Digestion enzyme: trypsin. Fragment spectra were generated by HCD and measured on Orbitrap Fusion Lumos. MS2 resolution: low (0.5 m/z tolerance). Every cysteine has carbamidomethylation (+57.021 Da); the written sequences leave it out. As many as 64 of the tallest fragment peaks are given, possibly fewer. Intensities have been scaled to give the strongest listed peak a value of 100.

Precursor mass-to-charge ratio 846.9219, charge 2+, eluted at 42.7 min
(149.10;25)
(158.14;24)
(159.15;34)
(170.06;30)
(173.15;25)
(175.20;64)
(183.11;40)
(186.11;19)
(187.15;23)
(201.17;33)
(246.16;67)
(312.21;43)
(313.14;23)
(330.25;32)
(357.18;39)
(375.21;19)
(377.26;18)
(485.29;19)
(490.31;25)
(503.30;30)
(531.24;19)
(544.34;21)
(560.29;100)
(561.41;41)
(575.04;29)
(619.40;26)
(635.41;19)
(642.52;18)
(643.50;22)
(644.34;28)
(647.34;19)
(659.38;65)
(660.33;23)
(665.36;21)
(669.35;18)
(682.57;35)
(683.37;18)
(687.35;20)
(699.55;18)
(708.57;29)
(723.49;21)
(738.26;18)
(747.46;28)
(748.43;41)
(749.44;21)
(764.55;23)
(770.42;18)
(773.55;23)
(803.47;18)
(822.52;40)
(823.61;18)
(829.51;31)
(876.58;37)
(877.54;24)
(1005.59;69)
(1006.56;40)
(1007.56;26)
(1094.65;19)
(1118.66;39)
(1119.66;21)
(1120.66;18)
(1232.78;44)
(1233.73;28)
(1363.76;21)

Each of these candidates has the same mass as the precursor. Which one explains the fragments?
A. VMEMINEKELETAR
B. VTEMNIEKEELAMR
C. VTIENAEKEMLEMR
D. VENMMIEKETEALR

B.

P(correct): 99%
Peak labels: 158.14 [y1-NH3], 173.15 [a2], 175.20 [y1], 183.11 [b2-H2O], 201.17 [b2], 312.21 [b3-H2O], 330.25 [b3], 377.26 [y3], 490.31 [y4], 503.30 [y8²⁺], 560.29 [y9²⁺], 619.40 [y5], 682.57 [y11²⁺], 748.43 [y6], 749.44 [y6 13C], 876.58 [y7], 877.54 [y7 13C], 1005.59 [y8], 1006.56 [y8 13C], 1118.66 [y9], 1119.66 [y9 13C], 1232.78 [y10], 1233.73 [y10 13C], 1363.76 [y11]